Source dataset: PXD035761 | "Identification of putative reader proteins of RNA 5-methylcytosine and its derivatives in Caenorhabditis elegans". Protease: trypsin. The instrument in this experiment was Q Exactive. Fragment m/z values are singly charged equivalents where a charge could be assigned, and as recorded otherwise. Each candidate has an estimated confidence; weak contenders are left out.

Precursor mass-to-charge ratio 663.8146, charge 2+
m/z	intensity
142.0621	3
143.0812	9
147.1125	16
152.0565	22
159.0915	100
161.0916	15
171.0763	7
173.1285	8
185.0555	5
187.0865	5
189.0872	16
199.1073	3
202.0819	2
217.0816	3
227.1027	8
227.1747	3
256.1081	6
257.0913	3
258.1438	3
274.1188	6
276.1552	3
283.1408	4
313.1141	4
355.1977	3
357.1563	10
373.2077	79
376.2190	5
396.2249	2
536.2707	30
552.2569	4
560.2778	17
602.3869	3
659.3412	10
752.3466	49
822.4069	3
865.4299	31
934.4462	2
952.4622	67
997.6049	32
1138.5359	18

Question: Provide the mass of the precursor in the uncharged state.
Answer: 1325.615 Da, calculated as (m/z − 1.00728) × 2.

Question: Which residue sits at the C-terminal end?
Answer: Lysine, written K.

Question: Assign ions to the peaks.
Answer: 147.11 (y1 +K) | 276.16 (y2 +E) | 373.21 (y3 +P) | 536.27 (y4 +Y) | 752.35 (y6 +SE) | 865.43 (y7 +L) | 952.46 (y8 +S) | 1138.54 (y9 +W) | 189.09 (b2 +ST) | 258.14 (y2-H2O) | 355.20 (y3-H2O) | 934.45 (y8-H2O) | 171.08 (b2-H2O) | 357.16 (b3-H2O) | 161.09 (a2) | 199.11 (int. PE-CO) | 217.08 (int. SE) | 227.10 (int. PE) | 256.11 (int. WS-H2O) | 274.12 (int. WS) | 159.09 (immonium W)

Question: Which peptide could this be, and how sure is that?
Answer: STWSLSEYPEK (confident)

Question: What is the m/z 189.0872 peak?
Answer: Assignment for m/z 189.0872: b2, i.e. the first 2 residues (ST), charge 1+.

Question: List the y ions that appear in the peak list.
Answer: y1, y2, y3, y4, y6, y7, y8 and y9.